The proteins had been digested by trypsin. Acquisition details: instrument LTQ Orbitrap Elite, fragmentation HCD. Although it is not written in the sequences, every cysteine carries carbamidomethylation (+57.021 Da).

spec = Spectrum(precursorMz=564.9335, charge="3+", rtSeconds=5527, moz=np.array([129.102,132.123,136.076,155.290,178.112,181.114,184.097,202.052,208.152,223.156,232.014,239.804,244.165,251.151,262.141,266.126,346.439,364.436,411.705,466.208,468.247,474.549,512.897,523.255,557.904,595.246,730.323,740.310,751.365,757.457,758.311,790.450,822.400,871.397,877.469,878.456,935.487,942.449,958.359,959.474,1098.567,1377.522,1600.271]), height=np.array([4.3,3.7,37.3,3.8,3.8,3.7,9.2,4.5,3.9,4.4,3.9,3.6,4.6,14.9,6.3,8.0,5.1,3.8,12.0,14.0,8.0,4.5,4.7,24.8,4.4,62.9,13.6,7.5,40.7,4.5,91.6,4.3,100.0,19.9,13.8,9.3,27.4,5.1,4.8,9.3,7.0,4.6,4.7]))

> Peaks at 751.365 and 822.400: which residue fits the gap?
Here the gap is 71.035, a match for alanine (A) with its residue mass of 71.037.

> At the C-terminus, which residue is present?
Residue: lysine (K).

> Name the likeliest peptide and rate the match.
1) HQEAEYLAK(+100.02)NFDK (prob. 90%)

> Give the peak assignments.
y2 262.141, y4 523.255, y5 751.365, y6 822.400, y6++ 411.705, y7 935.487, y7++ 468.247, b2 266.126, b4 466.208, b5 595.246, b6 758.311, b7 871.397, y1-H2O 129.102, b6-H2O 740.310, a6 730.323, Imm-Y 136.076

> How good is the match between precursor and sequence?
The calculated value is m/z 564.9336, and the resulting error is -0.3 ppm.

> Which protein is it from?
Rotenone-insensitive NADH-ubiquinone oxidoreductase, mitochondrial (NDI1, P32340), residues 397 to 409.

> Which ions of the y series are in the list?
y2, y4, y5, y6 and y7.